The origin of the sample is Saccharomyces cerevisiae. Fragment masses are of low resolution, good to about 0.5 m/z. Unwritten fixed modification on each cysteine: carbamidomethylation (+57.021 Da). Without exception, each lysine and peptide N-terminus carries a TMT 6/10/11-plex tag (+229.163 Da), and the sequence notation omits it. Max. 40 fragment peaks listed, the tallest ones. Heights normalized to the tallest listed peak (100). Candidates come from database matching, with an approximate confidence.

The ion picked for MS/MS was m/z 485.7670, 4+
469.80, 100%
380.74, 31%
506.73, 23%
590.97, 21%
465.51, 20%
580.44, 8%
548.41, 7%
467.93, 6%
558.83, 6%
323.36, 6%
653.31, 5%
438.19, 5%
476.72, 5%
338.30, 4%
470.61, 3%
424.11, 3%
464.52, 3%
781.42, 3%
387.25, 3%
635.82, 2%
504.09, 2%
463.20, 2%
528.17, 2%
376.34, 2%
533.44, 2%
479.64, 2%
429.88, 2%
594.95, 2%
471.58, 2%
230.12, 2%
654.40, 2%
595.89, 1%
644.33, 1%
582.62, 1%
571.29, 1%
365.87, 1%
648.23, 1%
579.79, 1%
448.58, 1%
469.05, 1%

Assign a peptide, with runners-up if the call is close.
LYFQM(+15.99)HDDRLK
P(correct): 99%

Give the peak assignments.
380.74 y4^2; 506.73 y6^2; 590.97 b7^2; 580.44 y7^2; 323.36 y3^2; 653.31 b3; 438.19 y5^2; 781.42 b4; 376.34 y1; 654.40 b3 iso1

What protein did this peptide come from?
N-terminal acetyltransferase A complex subunit NAT1 (NAT1, P12945), residues 614 to 624.